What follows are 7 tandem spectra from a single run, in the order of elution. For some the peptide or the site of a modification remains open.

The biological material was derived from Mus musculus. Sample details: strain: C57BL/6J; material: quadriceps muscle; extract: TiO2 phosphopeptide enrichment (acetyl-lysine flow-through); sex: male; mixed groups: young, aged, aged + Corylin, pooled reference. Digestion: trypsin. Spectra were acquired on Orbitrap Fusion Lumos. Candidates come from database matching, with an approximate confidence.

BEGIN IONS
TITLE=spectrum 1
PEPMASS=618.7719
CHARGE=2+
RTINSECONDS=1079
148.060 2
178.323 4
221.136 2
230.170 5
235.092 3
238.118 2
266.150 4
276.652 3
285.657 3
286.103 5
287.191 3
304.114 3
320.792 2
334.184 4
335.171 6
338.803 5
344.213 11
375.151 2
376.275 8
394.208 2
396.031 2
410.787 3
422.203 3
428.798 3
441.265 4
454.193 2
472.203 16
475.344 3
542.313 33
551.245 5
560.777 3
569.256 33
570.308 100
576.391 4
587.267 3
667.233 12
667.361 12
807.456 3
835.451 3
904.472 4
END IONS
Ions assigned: 148.060 y1 +E, 235.092 y2 +S, 667.233 y6, 287.191 b1 +(+229.16)-G, 344.213 b2 +G, 441.265 b3 +P, 570.308 b4 +E, 667.361 b5 +P, 835.451 b7 +PA, 304.114 y3-H3PO4, 375.151 y4-H3PO4, 472.203 y5-H3PO4, 569.256 y6-H3PO4, 904.472 b8-H3PO4, 542.313 a4, 807.456 a7, 266.150 int(PPA), 230.170 cleaved tag
Possible identities:
1. (+229.16)-GGPEPPAS(+79.97)SE	90%
2. (+229.16)-GGPEPPASS(+79.97)E	10%
The peaks do not settle the modification site.
Elemental formula: C46[13C]4H79N11[15N]O22P; Calculated monoisotopic mass: 1235.5274 Da; Mass error: +1.5 ppm; Taxon: Mus musculus

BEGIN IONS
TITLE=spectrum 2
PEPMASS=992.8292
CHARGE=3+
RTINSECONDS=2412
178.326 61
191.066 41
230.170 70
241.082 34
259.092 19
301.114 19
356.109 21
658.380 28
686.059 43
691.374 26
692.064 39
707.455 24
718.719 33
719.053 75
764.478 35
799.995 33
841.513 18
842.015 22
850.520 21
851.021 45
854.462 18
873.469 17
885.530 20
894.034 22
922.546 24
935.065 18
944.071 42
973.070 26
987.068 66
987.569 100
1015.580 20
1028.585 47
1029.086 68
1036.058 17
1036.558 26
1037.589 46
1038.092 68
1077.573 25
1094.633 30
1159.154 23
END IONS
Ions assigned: 191.066 y2 +GD, 1036.058 b13++, 301.114 y4-H2O, 707.455 b7-H3PO4++, 764.478 b8-H3PO4++, 799.995 b9-H3PO4++, 850.520 b10-H3PO4++, 894.034 b11-H3PO4++, 922.546 b12-H3PO4++, 987.068 b13-H3PO4++, 1037.589 b14-H3PO4++, 1077.573 b14-H2O++, 230.170 cleaved tag, 987.569 b13-H3PO4++ iso1, 1036.558 b13++ iso1, 1038.092 b14-H3PO4++ iso1
Possible identities:
1. (+229.16)-K(+229.16)AS(+79.97)K(+229.16)TVENATSGETLEEN(+0.98)GAGD	55%
2. (+229.16)-K(+229.16)ASK(+229.16)T(+79.97)VENATSGETLEENGAGD at M+1	15%
3. (+229.16)-K(+229.16)AS(+79.97)K(+229.16)TVENATSGETLEENGAGD at M+1	15%
Taxon: Mus musculus

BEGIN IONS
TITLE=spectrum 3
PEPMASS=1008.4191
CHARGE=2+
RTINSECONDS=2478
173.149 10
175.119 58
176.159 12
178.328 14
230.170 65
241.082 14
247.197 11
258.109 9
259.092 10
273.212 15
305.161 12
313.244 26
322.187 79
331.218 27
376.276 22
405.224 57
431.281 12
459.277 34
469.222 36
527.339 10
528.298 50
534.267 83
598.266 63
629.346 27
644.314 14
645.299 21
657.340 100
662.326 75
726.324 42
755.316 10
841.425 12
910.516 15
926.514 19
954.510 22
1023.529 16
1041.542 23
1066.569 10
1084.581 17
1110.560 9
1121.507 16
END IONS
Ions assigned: 175.119 y1 +R, 322.187 y2 +F, 469.222 y3 +M(+15.99), 598.266 y4 +E, 726.324 y5 +Q, 331.218 b1 +(+229.16)-T, 459.277 b2 +Q, 755.316 b4 +S(+79.97)E, 305.161 y2-NH3, 405.224 y3-CH4SO, 534.267 y4-CH4SO, 662.326 y5-CH4SO, 528.298 b3-H3PO4, 657.340 b4-H3PO4, 841.425 b6-H3PO4, 954.510 b7-H3PO4, 1041.542 b8-H3PO4, 1121.507 b8-H2O, 431.281 a2, 258.109 int(QE), 230.170 cleaved tag
Possible identities:
1. (+229.16)-TQS(+79.97)EPSLSC(+45.99)QEM(+15.99)FR at M+2	95%
Elemental formula: C76[13C]4H130N20[15N]O31PS3; Calculated monoisotopic mass: 2012.8246 Da; Taxon: Mus musculus

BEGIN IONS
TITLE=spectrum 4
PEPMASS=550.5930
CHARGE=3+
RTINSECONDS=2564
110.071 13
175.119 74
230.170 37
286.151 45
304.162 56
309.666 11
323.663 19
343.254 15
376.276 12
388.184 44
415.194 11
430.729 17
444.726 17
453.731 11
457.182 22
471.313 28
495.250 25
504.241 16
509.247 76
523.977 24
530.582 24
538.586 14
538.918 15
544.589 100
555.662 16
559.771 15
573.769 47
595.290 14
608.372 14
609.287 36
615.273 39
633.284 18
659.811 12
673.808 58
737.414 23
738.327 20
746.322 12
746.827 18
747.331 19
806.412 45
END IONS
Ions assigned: 175.119 y1 +R, 304.162 y2 +E, 504.241 y4 +AE, 633.284 y5 +E, 457.182 y7++ +LE(+37.95), 343.254 b1 +(+229.16)-I, 471.313 b2 +Q, 608.372 b3 +H, 737.414 b4 +E, 509.247 b6++ +LE(+37.95), 573.769 b7++ +E, 609.287 b8++ +A, 673.808 b9++ +E, 738.327 b10++ +E, 286.151 y2-H2O, 415.194 y3-H2O, 615.273 y5-H2O, 544.589 parent-H2O+++, 110.071 imm H, 230.170 cleaved tag
Possible identities:
1. (+229.16)-IQHELEEAEER with a calcium ion in place of two protons (+37.947 Da) (unlocalised)	45%
2. (+229.16)-LQHELEEAEER with a calcium ion in place of two protons (+37.947 Da); the site is not settled	45%
Leucine and isoleucine cannot be told apart here.

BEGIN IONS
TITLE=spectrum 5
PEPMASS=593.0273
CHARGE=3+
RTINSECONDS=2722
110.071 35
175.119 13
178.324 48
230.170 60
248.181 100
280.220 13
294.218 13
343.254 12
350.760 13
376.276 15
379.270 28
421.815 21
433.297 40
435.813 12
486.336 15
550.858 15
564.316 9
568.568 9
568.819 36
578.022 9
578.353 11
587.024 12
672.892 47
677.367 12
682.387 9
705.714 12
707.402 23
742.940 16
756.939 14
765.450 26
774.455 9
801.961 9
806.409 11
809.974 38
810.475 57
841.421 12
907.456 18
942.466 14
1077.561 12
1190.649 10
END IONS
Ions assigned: 376.276 y1 +K(+229.16), 907.456 y5, 1077.561 y7 +GL, 1190.649 y8 +L, 294.218 b1++ +(+229.16)-K(+229.16), 350.760 b2++ +L, 379.270 b3++ +G, 435.813 b4++ +L, 587.024 parent-H2O+++, 110.071 imm H, 230.170 cleaved tag
Possible identities:
1. (+229.16)-K(+229.16)LGLRC(+47.98)HSK(+229.16)	85%
2. something else	15%
Elemental formula: C68[13C]12H140N19[15N]3O20S; Calculated monoisotopic mass: 1776.0649 Da; Mass error: -2.7 ppm; Taxon: Mus musculus

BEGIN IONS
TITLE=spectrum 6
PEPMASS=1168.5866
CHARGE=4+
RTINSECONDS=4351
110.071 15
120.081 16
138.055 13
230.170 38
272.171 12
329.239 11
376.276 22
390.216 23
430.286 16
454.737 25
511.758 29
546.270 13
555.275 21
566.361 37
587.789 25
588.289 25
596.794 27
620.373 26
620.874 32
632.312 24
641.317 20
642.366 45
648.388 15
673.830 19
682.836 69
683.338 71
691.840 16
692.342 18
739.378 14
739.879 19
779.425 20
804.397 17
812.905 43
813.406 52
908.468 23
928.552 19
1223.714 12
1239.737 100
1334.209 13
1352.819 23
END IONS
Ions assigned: 272.171 y2 +PR, 928.552 y6, 1239.737 y9 +PTL, 620.373 y9++, 1352.819 y10 +I, 329.239 b1 +(+229.16)-V, 430.286 b2 +T, 642.366 b4 +PD, 779.425 b5 +H, 390.216 b5++, 908.468 b6 +E, 454.737 b6++, 511.758 b7++ +N, 555.275 b8++ +S, 641.317 b10++ +TA, 691.840 b11++ +T, 812.905 b13++ +LE, 546.270 b8-H2O++, 596.794 b9-H2O++, 632.312 b10-H2O++, 682.836 b11-H2O++, 739.378 b12-H2O++, 804.397 b13-NH3++, 110.071 imm H, 120.081 imm F, 230.170 cleaved tag, 620.874 y9++ iso1, 683.338 b11-H2O++ iso1, 692.342 b11++ iso1, 739.879 b12-H2O++ iso1, 813.406 b13++ iso1
Possible identities:
1. (+229.16)-VTPDHENSTATLEITS(+79.97)PTSEEFFSSTTVIPTLGNQK(+229.16)PR at M+1	35%
2. (+229.16)-VTPDHENSTATLEITSPTSEEFFSS(+79.97)TTVIPTLGNQK(+229.16)PR at M+1	10%
3. (+229.16)-VTPDHENSTATLEITSPTSEEFFS(+79.97)STTVIPTLGNQK(+229.16)PR at M+1	10%
4. (+229.16)-VTPDHENSTATLEITSPTS(+79.97)EEFFSSTTVIPTLGNQK(+229.16)PR at M+1	10%
5. something else	35%
The peaks do not settle the modification site.

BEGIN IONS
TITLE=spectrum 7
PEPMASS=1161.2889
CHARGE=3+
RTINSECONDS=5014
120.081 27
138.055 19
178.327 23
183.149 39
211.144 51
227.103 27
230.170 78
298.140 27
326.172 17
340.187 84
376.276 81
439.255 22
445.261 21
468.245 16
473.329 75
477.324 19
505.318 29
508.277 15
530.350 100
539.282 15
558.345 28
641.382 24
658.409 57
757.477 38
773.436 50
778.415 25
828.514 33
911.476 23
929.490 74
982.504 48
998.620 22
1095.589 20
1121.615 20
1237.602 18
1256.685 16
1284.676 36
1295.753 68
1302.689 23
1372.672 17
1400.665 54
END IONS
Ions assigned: 376.276 y1 +K(+229.16), 473.329 y2 +P, 530.350 y3 +G, 658.409 y4 +Q, 757.477 y5 +V, 828.514 y6 +A, 998.620 y8 +GL, 1295.753 y11 +PEA, 445.261 b3 +(+229.16)-GSA, 558.345 b4 +L, 773.436 b7 +SGA, 1237.602 b11, 1400.665 b12 +Y, 641.382 y4-NH3, 929.490 b9-H3PO4, 1302.689 b12-H3PO4, 1372.672 a12, 183.149 int(PL-CO), 211.144 int(PL), 227.103 int(PE), 298.140 int(PEA), 340.187 int(PLE), 439.255 int(PLEV), 468.245 int(PEAGL), 539.282 int(PEAGLA), 120.081 imm F, 230.170 cleaved tag
Possible identities:
1. (+229.16)-GSALSGASS(+79.97)PLYPLEVSFLPEAGLAVQGPK(+229.16) at M+1	60%
2. (+229.16)-GSALSGAS(+79.97)SPLYPLEVSFLPEAGLAVQGPK(+229.16) at M+1	30%
The peaks do not settle the modification site.
Taxon: Mus musculus